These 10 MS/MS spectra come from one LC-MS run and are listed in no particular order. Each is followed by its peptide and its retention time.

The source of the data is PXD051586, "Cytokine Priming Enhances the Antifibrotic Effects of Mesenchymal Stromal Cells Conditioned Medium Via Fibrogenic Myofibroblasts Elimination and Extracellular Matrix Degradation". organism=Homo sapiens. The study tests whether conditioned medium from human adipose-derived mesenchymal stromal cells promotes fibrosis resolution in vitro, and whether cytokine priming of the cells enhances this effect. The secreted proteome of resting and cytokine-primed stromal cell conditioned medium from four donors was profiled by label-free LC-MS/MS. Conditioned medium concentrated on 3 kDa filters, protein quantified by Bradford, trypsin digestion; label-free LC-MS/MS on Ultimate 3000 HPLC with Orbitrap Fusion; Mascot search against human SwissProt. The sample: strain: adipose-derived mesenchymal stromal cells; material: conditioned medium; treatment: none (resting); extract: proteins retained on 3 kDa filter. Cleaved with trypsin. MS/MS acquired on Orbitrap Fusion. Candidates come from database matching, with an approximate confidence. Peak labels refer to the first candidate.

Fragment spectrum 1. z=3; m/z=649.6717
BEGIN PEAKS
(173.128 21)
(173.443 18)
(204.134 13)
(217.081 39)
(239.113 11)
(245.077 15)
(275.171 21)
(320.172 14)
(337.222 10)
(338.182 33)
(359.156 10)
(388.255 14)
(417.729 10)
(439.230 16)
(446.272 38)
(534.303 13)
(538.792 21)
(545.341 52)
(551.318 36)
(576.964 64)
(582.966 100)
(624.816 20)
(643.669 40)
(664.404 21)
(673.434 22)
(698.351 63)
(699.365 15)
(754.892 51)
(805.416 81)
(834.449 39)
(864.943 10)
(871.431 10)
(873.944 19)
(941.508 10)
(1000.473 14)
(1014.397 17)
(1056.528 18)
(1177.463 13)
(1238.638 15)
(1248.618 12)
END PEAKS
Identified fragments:
- 446.272: y4
- 545.341: y5 +V
- 673.434: y6 +K
- 337.222: y6^2+
- 834.449: y7 +C[Carboxymethyl]
- 417.729: y7^2+
- 538.792: y9^2+ +EL
- 1248.618: y11 +GD
- 624.816: y11^2+
- 698.351: y12^2+ +F
- 754.892: y13^2+ +L
- 805.416: y14^2+ +T
- 873.944: y15^2+ +H
- 582.966: y15^3+
- 338.182: b3 +SLH
- 439.230: b4 +T
- 871.431: b8
- 1000.473: b9 +E
- 864.943: y15-H2O^2+
- 320.172: b3-H2O
- 534.303: b5-H2O
- 173.128: a2
- 643.669: prec-H2O^3+
- 217.081: int DE-CO
- 239.113: int HT
- 245.077: int DE
Possible peptides:
1) SLHTLFGDELC[Carboxymethyl]KVASLR (prob. 99%)
RT (min): 88.5

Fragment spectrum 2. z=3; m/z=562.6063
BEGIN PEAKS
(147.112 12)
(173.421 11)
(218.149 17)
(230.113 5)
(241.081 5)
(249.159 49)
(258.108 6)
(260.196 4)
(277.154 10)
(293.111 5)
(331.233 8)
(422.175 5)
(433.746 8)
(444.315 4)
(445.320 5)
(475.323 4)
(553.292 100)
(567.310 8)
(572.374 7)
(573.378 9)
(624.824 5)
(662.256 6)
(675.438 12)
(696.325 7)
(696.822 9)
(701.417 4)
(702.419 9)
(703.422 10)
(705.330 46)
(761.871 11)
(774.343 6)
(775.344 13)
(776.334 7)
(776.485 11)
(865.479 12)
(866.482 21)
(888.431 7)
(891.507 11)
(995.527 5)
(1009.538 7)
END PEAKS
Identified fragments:
- 147.112: y1 +K
- 260.196: y2 +L
- 475.323: y4 +SK
- 675.438: y6 +IS
- 776.485: y7 +T
- 891.507: y8 +D
- 567.310: y10^2+ +NQ
- 624.824: y11^2+ +D
- 705.330: y12^2+ +C[Carboxymethyl]
- 761.871: y13^2+ +I
- 277.154: b2 +YI
- 696.325: y12-H2O^2+
- 696.822: y12-NH3^2+
- 249.159: a2
Possible peptides:
1) YIC[Carboxymethyl]DNQDTISSKLK (prob. 99%)
Probably co-isolated: QEYEQLIAK [z=2] - y2 218.149, b2 258.108, y3 331.233, y4 444.315, y5 572.374, y6 701.417
RT (min): 39.2

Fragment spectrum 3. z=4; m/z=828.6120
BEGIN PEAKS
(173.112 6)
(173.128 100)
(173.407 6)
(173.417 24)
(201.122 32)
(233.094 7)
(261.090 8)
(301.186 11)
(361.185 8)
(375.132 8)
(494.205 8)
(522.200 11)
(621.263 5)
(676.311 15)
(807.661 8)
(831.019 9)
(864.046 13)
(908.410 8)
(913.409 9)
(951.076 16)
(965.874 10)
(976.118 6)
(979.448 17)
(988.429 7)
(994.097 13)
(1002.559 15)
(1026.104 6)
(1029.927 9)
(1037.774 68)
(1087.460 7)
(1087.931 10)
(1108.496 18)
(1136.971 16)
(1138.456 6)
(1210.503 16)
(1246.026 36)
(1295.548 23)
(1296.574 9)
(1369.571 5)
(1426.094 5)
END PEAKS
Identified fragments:
- 301.186: y3 +GPK
- 908.410: y8
- 979.448: y9 +A
- 1108.496: y10 +E
- 676.311: y12^2+ +DK
- 965.874: y17^2+
- 1029.927: y18^2+ +K
- 1136.971: y20^2+ +VD
- 1210.503: y21^2+ +F
- 1246.026: y22^2+ +A
- 831.019: y22^3+
- 1295.548: y23^2+ +V
- 864.046: y23^3+
- 1426.094: y25^2+ +NF
- 951.076: y25^3+
- 994.097: y26^3+ +E
- 1037.774: y27^3+ +M
- 201.122: b2 +TV
- 173.128: a2
- 233.094: int ME-CO
- 261.090: int ME
- 361.185: int NFV
- 375.132: int MEN
- 522.200: int MENF
Possible peptides:
1) TVMENFVAFVDKC[Carboxymethyl]C[Carboxymethyl]AADDKEAC[Carboxymethyl]FAVEGPK (prob. 99%)
RT (min): 107.9

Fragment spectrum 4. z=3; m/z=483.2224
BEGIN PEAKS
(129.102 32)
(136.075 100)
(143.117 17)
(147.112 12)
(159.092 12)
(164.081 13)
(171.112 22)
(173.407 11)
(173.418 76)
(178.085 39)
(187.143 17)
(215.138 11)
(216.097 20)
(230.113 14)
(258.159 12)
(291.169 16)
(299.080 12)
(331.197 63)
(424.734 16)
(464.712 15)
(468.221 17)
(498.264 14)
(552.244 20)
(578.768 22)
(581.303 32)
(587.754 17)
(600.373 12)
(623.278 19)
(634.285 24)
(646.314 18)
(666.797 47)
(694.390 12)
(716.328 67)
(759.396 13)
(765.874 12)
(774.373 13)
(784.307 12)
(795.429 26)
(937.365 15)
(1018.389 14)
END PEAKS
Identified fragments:
- 147.112: y1 +K
- 331.197: y3 +PS
- 600.373: y6 +GLV
- 498.264: y9^2+ +HEE
- 578.768: y10^2+ +C[Carboxymethyl]
- 1018.389: b8
- 129.102: y1-H2O
- 634.285: y11-NH3^2+
- 136.075: Imm-Y
Possible peptides:
1) YQC[Carboxymethyl]HEEGLVPSK (prob. 99%)
RT (min): 25.8

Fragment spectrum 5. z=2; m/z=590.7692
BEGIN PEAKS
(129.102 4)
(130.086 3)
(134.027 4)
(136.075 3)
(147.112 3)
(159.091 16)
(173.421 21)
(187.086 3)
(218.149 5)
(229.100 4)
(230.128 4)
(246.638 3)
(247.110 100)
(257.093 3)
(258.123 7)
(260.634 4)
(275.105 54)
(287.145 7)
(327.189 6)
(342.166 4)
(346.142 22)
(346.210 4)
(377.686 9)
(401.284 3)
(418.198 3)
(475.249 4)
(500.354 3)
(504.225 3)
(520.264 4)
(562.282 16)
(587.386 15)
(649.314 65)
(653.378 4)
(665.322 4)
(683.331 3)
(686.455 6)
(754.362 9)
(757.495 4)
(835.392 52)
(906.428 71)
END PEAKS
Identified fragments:
- 147.112: y1 +K
- 218.149: y2 +A
- 346.210: y3 +Q
- 475.249: y4 +E
- 562.282: y5 +S
- 649.314: y6 +S
- 835.392: y7 +W
- 418.198: y7^2+
- 906.428: y8 +A
- 275.105: b2 +C[Carboxymethyl]L
- 346.142: b3 +A
- 129.102: y1-H2O
- 130.086: y1-NH3
- 257.093: b2-H2O
- 134.027: a1
- 247.110: a2
- 230.128: int AW-CO
- 258.123: int AW
- 159.091: Imm-W
Possible peptides:
1) C[Carboxymethyl]LAWSSEQAK (prob. 99%)
RT (min): 42.0

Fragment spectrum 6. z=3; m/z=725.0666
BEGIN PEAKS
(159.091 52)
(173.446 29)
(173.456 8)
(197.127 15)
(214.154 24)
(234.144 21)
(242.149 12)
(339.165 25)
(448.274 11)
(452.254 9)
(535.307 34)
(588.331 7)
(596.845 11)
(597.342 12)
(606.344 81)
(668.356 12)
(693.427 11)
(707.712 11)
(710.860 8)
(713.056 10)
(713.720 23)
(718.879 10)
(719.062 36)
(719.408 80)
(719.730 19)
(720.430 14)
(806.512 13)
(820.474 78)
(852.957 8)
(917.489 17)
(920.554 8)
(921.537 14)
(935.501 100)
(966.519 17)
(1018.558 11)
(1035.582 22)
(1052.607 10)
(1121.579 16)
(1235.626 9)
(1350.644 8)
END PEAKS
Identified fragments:
- 234.144: y2 +SK
- 448.274: y4 +TL
- 535.307: y5 +S
- 606.344: y6 +A
- 820.474: y8 +TL
- 935.501: y9 +D
- 1121.579: y10 +W
- 1235.626: y11 +N
- 1350.644: y12 +D
- 852.957: y15^2+ +KLL
- 966.519: y17^2+ +NL
- 242.149: b2 +QL
- 1052.607: b9
- 588.331: y6-H2O
- 917.489: y9-H2O
- 339.165: b3-NH3
- 693.427: b6-NH3
- 806.512: b7-NH3
- 920.554: b8-H2O
- 921.537: b8-NH3
- 1035.582: b9-NH3
- 668.356: b11-H2O^2+
- 718.879: b12-H2O^2+
- 214.154: a2
- 719.062: prec-H2O^3+
- 159.091: Imm-W
Possible peptides:
1) QLNLKLLDNWDTLASTLSK (prob. 99%)
RT (min): 112.8

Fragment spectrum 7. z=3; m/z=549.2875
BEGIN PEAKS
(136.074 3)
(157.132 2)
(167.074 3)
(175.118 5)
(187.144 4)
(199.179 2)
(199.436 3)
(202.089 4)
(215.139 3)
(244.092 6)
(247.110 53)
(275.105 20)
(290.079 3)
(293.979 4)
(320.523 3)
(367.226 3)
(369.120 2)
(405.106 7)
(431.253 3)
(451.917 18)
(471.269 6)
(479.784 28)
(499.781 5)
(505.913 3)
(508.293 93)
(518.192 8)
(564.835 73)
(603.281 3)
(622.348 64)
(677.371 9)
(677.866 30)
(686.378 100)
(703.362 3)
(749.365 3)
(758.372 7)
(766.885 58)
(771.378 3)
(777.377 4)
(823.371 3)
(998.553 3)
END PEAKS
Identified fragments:
- 175.118: y1 +R
- 367.226: y6^2+
- 431.253: y8^2+ +GA
- 479.784: y9^2+ +P
- 508.293: y10^2+ +G
- 564.835: y11^2+ +L
- 622.348: y12^2+ +D
- 686.378: y13^2+ +Q
- 766.885: y14^2+ +C[Carboxymethyl]
- 275.105: b2 +LC[Carboxymethyl]
- 518.192: b4 +QD
- 471.269: y9-NH3^2+
- 998.553: y10-NH3
- 499.781: y10-NH3^2+
- 677.371: y13-H2O^2+
- 677.866: y13-NH3^2+
- 758.372: y14-NH3^2+
- 247.110: a2
- 244.092: int QD
- 290.079: int C[Carboxymethyl]Q
- 405.106: int C[Carboxymethyl]QD
Possible peptides:
1) LC[Carboxymethyl]QDLGPGAFRLAAR (prob. 99%)
RT (min): 67.0

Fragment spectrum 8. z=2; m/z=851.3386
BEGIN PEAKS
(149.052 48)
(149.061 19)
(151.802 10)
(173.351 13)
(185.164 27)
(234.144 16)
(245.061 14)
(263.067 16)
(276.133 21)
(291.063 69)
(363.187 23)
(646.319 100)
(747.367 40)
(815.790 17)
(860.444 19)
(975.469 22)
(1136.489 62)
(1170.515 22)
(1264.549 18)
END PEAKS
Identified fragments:
- 234.144: y2 +SK
- 363.187: y3 +E
- 646.319: y5 +PW
- 747.367: y6 +T
- 860.444: y7 +I
- 975.469: y8 +D
- 1136.489: y9 +C[Carboxymethyl]
- 1264.549: y10 +Q
- 291.063: b2 +C[Carboxymethyl]E
- 263.067: a2
- 276.133: int FQ
Possible peptides:
1) C[Carboxymethyl]EFQC[Carboxymethyl]DITPWESK (prob. 99%)
RT (min): 89.8

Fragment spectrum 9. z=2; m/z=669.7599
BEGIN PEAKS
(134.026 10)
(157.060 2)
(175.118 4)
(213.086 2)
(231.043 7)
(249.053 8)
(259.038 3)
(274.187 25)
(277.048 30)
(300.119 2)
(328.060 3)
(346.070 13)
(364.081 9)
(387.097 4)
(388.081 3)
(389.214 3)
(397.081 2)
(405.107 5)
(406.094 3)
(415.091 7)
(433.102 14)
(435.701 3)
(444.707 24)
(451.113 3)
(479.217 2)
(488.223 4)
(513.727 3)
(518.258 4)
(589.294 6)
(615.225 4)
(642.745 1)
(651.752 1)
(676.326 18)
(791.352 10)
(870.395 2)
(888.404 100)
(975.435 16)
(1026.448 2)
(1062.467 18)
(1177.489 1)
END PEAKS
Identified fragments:
- 175.118: y1 +R
- 274.187: y2 +V
- 389.214: y3 +D
- 518.258: y4 +E
- 589.294: y5 +A
- 676.326: y6 +S
- 791.352: y7 +D
- 888.404: y8 +P
- 444.707: y8^2+
- 975.435: y9 +S
- 488.223: y9^2+
- 1062.467: y10 +S
- 1177.489: y11 +D
- 277.048: b2 +C[Carboxymethyl]D
- 364.081: b3 +S
- 451.113: b4 +S
- 870.395: y8-H2O
- 435.701: y8-H2O^2+
- 479.217: y9-H2O^2+
- 259.038: b2-H2O
- 346.070: b3-H2O
- 433.102: b4-H2O
- 134.026: a1
- 249.053: a2
- 213.086: int PD
- 300.119: int SPD
- 615.225: int PDSAED
Possible peptides:
1) C[Carboxymethyl]DSSPDSAEDVR (prob. 99%)
RT (min): 20.1

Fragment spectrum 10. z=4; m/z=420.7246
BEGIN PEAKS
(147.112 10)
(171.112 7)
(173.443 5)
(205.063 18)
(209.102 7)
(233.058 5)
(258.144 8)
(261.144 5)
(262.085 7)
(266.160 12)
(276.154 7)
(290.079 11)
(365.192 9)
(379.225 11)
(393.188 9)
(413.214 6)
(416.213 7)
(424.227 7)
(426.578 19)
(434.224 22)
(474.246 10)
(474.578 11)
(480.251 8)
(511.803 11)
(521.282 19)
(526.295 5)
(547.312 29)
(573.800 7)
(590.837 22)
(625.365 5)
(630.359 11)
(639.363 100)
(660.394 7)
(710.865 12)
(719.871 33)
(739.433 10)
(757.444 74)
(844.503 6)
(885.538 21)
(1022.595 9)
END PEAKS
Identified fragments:
- 147.112: y1 +K
- 276.154: y2 +E
- 434.224: y4 +GT
- 547.312: y5 +L
- 660.394: y6 +L
- 757.444: y7 +P
- 379.225: y7^2+
- 885.538: y8 +K
- 1022.595: y9 +H
- 511.803: y9^2+
- 590.837: y11^2+ +SA
- 639.363: y12^2+ +P
- 426.578: y12^3+
- 719.871: y13^2+ +C[Carboxymethyl]
- 480.251: y13^3+
- 171.112: b2 +IG
- 258.144: y2-H2O
- 416.213: y4-H2O
- 209.102: y4-NH3^2+
- 739.433: y7-H2O
- 630.359: y12-H2O^2+
- 710.865: y13-H2O^2+
- 205.063: int AC[Carboxymethyl]-CO
- 233.058: int AC[Carboxymethyl]
- 266.160: int HK
- 290.079: int GAC[Carboxymethyl]
- 393.188: int PSAH
- 424.227: int SAHK
- 521.282: int PSAHK
Possible peptides:
1) IGAC[Carboxymethyl]PSAHKPLLGTEK (prob. 99%)
RT (min): 21.8